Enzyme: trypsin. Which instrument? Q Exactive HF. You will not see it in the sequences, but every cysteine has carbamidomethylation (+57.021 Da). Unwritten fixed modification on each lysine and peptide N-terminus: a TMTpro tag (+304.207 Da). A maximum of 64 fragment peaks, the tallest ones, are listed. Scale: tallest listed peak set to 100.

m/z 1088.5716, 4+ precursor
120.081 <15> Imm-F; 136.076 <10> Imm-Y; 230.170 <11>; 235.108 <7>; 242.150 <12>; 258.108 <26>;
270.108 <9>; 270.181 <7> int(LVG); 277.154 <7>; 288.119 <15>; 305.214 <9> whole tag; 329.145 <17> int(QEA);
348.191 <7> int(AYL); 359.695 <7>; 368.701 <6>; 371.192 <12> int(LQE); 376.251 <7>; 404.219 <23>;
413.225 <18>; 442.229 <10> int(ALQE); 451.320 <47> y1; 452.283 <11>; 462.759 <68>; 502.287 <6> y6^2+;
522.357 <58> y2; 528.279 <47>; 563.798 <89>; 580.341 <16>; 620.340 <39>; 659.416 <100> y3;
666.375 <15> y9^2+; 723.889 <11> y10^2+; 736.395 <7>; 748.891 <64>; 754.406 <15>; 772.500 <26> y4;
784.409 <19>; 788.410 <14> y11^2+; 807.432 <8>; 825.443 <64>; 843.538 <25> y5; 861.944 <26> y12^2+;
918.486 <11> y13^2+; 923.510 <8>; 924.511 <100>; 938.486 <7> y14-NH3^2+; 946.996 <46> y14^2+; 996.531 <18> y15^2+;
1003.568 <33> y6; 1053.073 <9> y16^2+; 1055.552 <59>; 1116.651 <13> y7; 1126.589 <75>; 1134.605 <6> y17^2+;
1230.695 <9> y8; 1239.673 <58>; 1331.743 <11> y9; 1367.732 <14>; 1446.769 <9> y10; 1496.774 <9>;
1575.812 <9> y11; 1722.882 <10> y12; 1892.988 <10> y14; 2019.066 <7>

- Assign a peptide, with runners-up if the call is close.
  {"RFQSSAVMALQEACEAYLVGLFEDTNLCAIHAK": 0.90}